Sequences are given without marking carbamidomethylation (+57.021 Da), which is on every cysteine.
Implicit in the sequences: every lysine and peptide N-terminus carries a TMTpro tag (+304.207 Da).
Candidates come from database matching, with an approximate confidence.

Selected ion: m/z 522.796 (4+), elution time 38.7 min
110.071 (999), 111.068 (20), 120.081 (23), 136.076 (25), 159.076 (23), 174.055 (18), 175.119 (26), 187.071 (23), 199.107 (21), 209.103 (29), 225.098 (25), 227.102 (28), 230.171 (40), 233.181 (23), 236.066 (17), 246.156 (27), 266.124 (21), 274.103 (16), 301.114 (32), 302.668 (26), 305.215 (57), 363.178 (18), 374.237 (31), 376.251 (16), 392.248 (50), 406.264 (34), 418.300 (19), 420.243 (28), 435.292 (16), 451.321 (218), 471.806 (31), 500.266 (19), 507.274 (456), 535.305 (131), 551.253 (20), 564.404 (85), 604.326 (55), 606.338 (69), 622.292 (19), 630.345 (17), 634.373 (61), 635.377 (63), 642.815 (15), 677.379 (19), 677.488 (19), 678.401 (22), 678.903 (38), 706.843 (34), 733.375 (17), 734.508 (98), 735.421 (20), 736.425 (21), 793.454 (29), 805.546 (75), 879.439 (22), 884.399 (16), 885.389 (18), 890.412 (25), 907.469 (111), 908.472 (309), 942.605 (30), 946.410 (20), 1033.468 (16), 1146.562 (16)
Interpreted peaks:
* 110.07 = H immonium
* 159.08 = EG-CO internal
* 187.07 = EG internal
* 199.11 = PE-CO internal
* 209.10 = HA internal
* 227.10 = PE internal
* 266.12 = HAG internal
* 301.11 = GEN internal
* 305.22 = intact tag
* 392.25 = b1
* 451.32 = y1
* 471.81 = y6++
* 507.27 = b2
* 564.40 = y2
* 604.33 = b3
* 677.49 = y3
* 678.40 = y10++
* 733.38 = b4
* 734.51 = y4
* 805.55 = y5
* 942.61 = y6
* 1033.47 = b7
* 1146.56 = b8
Peptide candidates:
  SDPEGENIHAGLLK | 99%
Chemical formula: C79[13C]14H152N20[15N]4O29
Theoretical neutral mass: 2087.1508 Da
Share of listed intensity explained: 61%
Backbone bonds with an ion: 11 of 13
Protein: Pyridoxal-dependent decarboxylase domain-containing protein 1 (PDXDC1, Q6P996)
Protein positions: 537-550
Precursor neutral mass: 2087.155 Da
Order taken from the database: G5-N7

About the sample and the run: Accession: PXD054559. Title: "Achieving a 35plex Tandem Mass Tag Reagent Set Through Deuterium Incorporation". The sample was obtained from Homo sapiens. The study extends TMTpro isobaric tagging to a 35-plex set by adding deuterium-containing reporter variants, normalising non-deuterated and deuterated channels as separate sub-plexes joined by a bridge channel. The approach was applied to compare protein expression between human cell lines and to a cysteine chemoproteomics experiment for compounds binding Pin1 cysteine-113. Recorded for this sample: material: cells. Enzyme used for proteolysis: trypsin. Fragmentation was done with HCD.